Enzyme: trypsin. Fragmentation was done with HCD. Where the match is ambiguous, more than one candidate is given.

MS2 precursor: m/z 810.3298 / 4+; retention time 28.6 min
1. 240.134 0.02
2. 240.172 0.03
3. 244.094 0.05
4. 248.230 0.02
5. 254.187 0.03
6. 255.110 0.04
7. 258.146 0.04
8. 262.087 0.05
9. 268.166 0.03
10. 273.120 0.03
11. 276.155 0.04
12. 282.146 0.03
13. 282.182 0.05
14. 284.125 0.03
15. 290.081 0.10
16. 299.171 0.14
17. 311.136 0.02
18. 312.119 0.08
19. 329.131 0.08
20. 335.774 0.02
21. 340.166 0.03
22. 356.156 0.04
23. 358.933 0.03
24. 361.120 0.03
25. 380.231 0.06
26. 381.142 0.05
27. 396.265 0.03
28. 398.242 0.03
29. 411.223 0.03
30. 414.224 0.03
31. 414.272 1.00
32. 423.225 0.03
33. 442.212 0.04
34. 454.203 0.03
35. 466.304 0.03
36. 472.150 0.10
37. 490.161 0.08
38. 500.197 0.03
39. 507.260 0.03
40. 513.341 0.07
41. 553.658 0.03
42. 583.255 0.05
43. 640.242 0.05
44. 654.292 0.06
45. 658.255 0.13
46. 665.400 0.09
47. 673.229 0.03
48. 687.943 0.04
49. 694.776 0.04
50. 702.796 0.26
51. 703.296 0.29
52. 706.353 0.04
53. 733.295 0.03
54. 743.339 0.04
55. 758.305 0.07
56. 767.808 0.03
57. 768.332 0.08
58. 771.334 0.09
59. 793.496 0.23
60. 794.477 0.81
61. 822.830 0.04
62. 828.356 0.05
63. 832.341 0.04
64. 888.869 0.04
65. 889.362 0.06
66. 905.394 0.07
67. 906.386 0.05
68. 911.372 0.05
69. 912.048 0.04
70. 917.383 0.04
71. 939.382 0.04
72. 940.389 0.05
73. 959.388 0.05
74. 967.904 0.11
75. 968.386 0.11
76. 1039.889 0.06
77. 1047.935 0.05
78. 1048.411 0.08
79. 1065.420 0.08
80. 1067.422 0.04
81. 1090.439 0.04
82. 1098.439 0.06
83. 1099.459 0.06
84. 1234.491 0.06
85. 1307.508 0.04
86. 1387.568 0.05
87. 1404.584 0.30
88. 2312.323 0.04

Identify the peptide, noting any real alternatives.
EAEC(cam)PAIGSQTC(cam)GTNEEPNQC(cam)HNAC(cam)FEK, very strong

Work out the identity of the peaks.
276.155 is y2+; 423.225 is y3+; 583.255 is y4+; 654.292 is y5+; 768.332 is y6+; 905.394 is y7+; 1065.420 is y8+; 1404.584 is y11+; 702.796 is y11++; 888.869 is y14++; 939.382 is y15++; 967.904 is y16++; 1098.439 is y18++; 1234.491 is y21++; 490.161 is b4+; 658.255 is b6+; 771.334 is b7+; 828.356 is b8+; 258.146 is y2-H2O+; 1048.411 is y8-NH3+; 1387.568 is y11-NH3+; 758.305 is y12-H2O++; 822.830 is y13-H2O++; 959.388 is y16-NH3++; 312.119 is b3-H2O+; 472.150 is b4-H2O+; 640.242 is b6-H2O+; 743.339 is a7+; 255.110 is internal GSQ-H2O; 273.120 is internal GSQ; 282.182 is internal PAI; 329.131 is internal C(cam)PA; 361.120 is internal AEC(cam); 442.212 is internal C(cam)PAI; 500.197 is internal PNQC(cam); 703.296 is y11++ 13C

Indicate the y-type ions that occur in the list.
y2, y3, y4, y5, y6, y7, y8, y11, y14, y15, y16, y18 and y21.

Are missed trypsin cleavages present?
The peptide contains none.